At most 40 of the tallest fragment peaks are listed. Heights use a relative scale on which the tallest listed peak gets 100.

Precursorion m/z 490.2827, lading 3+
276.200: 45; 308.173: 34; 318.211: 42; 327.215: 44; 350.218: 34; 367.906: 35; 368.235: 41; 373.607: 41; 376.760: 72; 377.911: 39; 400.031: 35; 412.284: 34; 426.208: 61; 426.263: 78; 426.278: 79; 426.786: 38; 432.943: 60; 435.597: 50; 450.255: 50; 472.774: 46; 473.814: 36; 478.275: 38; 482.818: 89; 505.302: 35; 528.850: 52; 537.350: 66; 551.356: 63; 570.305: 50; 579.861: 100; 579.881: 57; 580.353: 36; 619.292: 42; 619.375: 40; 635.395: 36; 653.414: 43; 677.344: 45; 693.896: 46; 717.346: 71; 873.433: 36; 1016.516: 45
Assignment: LGRKPTVVLHGYE (firm)
Modified residues: none
Monoisotopic mass: 1467.8198 Da
Error: +4.4 ppm
Intensity explained: 34%
Cleavages seen: 7 of 12
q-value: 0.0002
Precursor neutral mass: 1467.826 Da
Residues whose order the peaks leave open: L1-R3, K4-T6, Y12-E13
Assignments:
* 717.346 = y6
* 327.215 = b3 +LGR
* 653.414 = b6 +KPT
* 426.278 = b8²⁺ +VV
* 482.818 = b9²⁺ +L
* 551.356 = b10²⁺ +H
* 579.861 = b11²⁺ +G
* 635.395 = b6-H2O
* 368.235 = b7-NH3²⁺
* 473.814 = b9-H2O²⁺
* 308.173 = int LHG
* 350.218 = int VLH

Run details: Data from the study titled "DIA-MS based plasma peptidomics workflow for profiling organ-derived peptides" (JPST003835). Sample: Mus musculus. Sample conditions: material: liver; extract: endogenous peptide extract. Prep note: protease digestion skipped. Spectra were acquired on timsTOF HT.